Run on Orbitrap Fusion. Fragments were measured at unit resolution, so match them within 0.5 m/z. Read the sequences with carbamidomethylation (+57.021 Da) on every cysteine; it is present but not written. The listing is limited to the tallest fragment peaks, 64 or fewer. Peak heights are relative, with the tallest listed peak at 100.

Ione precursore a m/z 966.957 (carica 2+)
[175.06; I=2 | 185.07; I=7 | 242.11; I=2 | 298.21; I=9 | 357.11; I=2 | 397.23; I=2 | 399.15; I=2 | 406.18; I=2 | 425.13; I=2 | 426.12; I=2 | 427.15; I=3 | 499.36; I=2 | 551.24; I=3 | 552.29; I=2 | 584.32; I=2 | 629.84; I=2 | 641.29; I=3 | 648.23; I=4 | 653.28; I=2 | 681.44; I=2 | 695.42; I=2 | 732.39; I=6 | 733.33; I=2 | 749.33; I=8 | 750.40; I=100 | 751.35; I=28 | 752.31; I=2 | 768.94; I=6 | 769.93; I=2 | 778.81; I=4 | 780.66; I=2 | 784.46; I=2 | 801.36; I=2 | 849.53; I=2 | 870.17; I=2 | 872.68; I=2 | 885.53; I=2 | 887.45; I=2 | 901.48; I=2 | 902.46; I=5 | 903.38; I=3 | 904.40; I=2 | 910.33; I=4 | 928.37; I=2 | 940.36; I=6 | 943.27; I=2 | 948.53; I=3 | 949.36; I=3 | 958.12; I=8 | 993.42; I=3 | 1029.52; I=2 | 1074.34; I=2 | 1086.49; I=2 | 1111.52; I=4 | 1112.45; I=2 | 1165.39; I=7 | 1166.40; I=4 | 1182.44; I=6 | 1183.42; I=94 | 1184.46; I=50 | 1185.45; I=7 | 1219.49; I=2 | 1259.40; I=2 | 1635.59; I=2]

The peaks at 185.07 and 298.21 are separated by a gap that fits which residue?
Gap 113.14: leucine or isoleucine (L/I), residue mass 113.08.

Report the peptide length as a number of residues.
Length: 17 residues.

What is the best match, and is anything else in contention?
R[Label:13C(6)15N(4)]EESEAVEAGDPPEELR[Label:13C(6)15N(4)] 0.99

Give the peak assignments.
* 185.07 = y1
* 298.21 = y2
* 397.23 = a3
* 425.13 = b3
* 427.15 = y3
* 641.29 = b5
* 653.28 = y5
* 732.39 = y6-H2O
* 750.40 = y6
* 751.35 = y6 iso1
* 940.36 = b8
* 958.12 = p-H2O++
* 1165.39 = b11-H2O
* 1183.42 = b11
* 1184.46 = b11 iso1

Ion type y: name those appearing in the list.
y1, y2, y3, y5 and y6.

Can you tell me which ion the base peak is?
At m/z 750.40 the ion is y6, which denotes the last 6 residues (PPEELR), charge 1+.

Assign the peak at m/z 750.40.
The annotation at m/z 750.40 is y6, which stands for the last 6 residues (PPEELR), charge 1+.